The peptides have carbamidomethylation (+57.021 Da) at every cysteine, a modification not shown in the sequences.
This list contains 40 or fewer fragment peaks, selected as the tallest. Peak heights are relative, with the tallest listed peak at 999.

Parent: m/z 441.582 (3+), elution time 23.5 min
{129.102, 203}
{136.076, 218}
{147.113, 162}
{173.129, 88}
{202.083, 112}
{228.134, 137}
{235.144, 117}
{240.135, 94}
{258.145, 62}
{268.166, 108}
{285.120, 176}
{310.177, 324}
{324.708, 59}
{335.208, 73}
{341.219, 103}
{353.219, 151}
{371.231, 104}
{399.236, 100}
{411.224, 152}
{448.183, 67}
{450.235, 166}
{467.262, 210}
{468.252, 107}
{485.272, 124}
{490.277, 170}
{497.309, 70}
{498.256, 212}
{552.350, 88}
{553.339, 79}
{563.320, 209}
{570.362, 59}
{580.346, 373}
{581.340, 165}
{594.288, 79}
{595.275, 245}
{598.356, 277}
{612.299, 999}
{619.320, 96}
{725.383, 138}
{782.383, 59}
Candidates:
1. EKLNLINSTYK (almost certain, 99%)
Elemental formula: C59H99N15O19
Calculated mass: 1321.7242 Da
Intensity explained: 69%
Precursor neutral mass: 1321.724 Da
Matched peaks: 129.102 is y1-H2O; 136.076 is Y immonium; 147.113 is y1; 202.083 is internal-NS; 228.134 is internal-LN; 240.135 is b2-H2O; 258.145 is b2; 310.177 is y2; 341.219 is internal-LNL; 353.219 is b3-H2O; 371.231 is b3; 411.224 is y3; 467.262 is b4-H2O; 485.272 is b4; 498.256 is y4; 570.362 is a5; 580.346 is b5-H2O; 594.288 is y5-H2O; 595.275 is y5-NH3; 598.356 is b5; 612.299 is y5; 725.383 is y6

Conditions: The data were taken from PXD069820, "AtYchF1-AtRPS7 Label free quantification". Taxon: Arabidopsis thaliana. Label-free proteomics of Arabidopsis seedlings overexpressing AtYchF1 or AtRPS7 in their respective knockdown mutant backgrounds. Lines expressing interaction-deficient mutant forms are included to assess the functional significance of the YchF1–RPS7 interaction, with Columbia wild type as a control. Recorded for this sample: material: whole seedlings; time: 11 days old. Digestion enzyme: trypsin. Instrument and fragmentation method: Orbitrap Fusion Lumos, HCD.